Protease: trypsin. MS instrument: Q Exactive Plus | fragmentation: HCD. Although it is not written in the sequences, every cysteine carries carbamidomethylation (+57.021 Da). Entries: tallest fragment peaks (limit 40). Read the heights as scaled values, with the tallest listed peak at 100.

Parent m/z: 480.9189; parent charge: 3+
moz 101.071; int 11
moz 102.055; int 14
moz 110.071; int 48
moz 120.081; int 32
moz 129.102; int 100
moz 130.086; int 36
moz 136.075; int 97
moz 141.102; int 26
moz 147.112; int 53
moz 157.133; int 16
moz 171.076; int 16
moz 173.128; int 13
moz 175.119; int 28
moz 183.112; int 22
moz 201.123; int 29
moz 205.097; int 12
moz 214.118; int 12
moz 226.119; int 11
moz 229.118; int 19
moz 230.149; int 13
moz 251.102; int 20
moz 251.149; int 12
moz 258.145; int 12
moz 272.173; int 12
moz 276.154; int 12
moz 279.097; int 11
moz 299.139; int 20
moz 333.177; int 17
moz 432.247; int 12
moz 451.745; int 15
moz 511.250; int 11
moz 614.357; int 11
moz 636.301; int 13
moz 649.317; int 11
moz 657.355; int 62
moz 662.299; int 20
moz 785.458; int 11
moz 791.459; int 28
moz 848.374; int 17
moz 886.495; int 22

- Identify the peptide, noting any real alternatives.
  LDYYTKPQGLDK
Est. probability: 0.99
Other contenders: none

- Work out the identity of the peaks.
  101.071 imm(Q) | 129.102 y1-H2O | 130.086 y1-NH3 | 136.075 imm(Y) | 147.112 y1 | 201.123 a2 | 229.118 b2 | 432.247 y4 | 511.250 int. PQGLD | 657.355 y6 | 886.495 y8

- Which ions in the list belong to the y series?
  y1, y4, y6 and y8.

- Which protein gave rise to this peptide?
  Ankyrin repeat and MYND domain-containing protein 2 (Ankmy2, Q3TPE9), residues 141 to 152.